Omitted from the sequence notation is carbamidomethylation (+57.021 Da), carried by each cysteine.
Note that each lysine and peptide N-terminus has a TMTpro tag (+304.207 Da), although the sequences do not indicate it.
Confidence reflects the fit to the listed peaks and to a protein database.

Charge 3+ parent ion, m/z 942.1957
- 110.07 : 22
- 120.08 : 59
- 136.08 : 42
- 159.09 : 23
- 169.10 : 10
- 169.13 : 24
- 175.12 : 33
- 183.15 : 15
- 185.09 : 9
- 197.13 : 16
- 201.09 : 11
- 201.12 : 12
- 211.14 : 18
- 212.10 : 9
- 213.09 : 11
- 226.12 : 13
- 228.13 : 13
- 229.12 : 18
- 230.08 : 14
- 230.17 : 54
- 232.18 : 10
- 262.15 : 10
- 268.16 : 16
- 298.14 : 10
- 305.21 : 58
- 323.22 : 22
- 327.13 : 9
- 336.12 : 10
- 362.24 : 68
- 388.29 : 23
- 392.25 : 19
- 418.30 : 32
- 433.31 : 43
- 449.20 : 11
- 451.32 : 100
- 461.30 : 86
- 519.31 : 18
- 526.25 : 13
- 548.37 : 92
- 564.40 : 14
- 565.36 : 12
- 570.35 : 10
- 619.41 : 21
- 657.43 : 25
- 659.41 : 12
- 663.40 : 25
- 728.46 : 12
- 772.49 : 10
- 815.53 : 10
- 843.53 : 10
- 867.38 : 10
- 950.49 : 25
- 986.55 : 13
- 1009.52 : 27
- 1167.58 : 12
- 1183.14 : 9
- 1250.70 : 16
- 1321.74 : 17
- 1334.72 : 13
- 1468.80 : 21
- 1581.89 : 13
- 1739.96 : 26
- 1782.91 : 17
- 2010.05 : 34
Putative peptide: GVPVAEEVSALFAGELNPVAPK + a sodium ion in place of a proton (+21.982 Da) (site open)
Conf.: 90%
Protein: AP-3 complex subunit delta-1 (Ap3d1, O54774)
Peaks accounted for:
imm F	120.08
int. AP	169.10
int. VP-CO	169.13
int. VP	197.13
int. AE	201.09
int. EV-CO	201.12
int. NP	212.10
int. LN	228.13
int. EV	229.12
int. PVA	268.16
cleaved tag	305.21
b1	362.24
a2	433.31
y1	451.32
b2	461.30
int. PVAEE	526.25
y2	548.37
y3	619.41
b4	657.43
b5	728.46
y5	815.53
b7	986.55
y9	1250.70
y10	1321.74
y11	1468.80
y12	1581.89
y14	1739.96
b15	1782.91
b17	2010.05

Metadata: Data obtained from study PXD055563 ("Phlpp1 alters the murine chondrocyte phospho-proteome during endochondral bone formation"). Organism: Mus musculus. Experimental condition: material: chondrocytes; extract: total protein (unenriched); fraction: 09. Protein cleavage by trypsin. Instrument of acquisition: Orbitrap Fusion Lumos.